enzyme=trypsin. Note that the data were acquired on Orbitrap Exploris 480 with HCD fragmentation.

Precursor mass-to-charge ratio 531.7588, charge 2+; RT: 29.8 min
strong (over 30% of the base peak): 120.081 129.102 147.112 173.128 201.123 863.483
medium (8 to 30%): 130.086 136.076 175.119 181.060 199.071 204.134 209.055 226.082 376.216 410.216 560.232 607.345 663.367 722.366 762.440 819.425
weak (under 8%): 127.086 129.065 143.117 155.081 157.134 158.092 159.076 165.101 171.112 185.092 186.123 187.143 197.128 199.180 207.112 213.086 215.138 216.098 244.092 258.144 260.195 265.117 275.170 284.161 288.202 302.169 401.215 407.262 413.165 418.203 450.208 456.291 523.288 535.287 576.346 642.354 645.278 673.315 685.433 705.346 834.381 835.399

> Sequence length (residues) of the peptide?
Its length is 9 residues.

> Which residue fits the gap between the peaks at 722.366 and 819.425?
The spacing of 97.059 matches proline (P), whose residue mass is 97.053.

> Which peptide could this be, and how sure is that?
ENPDAEFIK [99%]

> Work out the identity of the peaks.
120.081 -> immonium F, 129.102 -> y1-H2O, 130.086 -> y1-NH3, 147.112 -> y1, 216.098 -> a2, 226.082 -> b2-H2O, 244.092 -> b2, 260.195 -> y2, 401.215 -> y7-H2O^2, 407.262 -> y3, 410.216 -> y7^2, 413.165 -> internal-PDAE, 560.232 -> internal-PDAEF, 607.345 -> y5, 673.315 -> internal-PDAEFI, 705.346 -> y6-NH3, 722.366 -> y6, 819.425 -> y7
Probable co-eluting peptide: TVTVSSLTAGK, charge 2, m/z 532.30; its peaks: 201.123 -> b2, 204.134 -> y2, 275.170 -> y3, 302.169 -> b3, 376.216 -> y4, 663.367 -> y7, 863.483 -> y9